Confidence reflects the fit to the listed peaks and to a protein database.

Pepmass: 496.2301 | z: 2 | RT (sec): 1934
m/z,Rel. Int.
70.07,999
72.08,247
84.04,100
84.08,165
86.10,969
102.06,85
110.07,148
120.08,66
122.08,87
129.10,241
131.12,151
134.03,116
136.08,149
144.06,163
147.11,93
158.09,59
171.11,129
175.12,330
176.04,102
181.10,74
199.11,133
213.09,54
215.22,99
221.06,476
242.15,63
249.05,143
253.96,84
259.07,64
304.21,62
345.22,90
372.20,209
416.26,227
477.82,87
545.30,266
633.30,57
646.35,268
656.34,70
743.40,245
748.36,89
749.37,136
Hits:
- C[+58.0055]SPTEAAVR, 0.99
PTMs: carboxymethylation on C1
Chemical formula: C39H66N12O16S
Error: +1.6 ppm
Intensity explained: 58%
Cleavages seen: 6 of 8
Measured neutral mass: 990.446 Da
Order taken from the database: C1-S2, A7-V8
Peak assignments: imm P 70.07, imm V 72.08, imm E-H2O 84.04, imm E 102.06, a1 134.03, y1-NH3 158.09, internal AV 171.11, y1 175.12, internal PT-H2O 181.10, internal PT 199.11, a2 221.06, internal AAV 242.15, b2 249.05, y3 345.22, y7²⁺ 372.20, y4 416.26, y5 545.30, y6 646.35, y7 743.40

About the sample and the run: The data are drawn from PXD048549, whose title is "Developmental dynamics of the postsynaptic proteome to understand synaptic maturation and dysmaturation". Species in the dataset: Callithrix jacchus and Mus musculus. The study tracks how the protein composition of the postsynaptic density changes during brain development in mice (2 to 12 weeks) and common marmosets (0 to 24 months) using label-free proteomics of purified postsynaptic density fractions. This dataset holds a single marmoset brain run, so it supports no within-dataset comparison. Sample details: health: normal; time: adult; extract: postsynaptic density fraction. The proteins had been digested by trypsin. How were the spectra acquired? On Q Exactive HF-X, using HCD.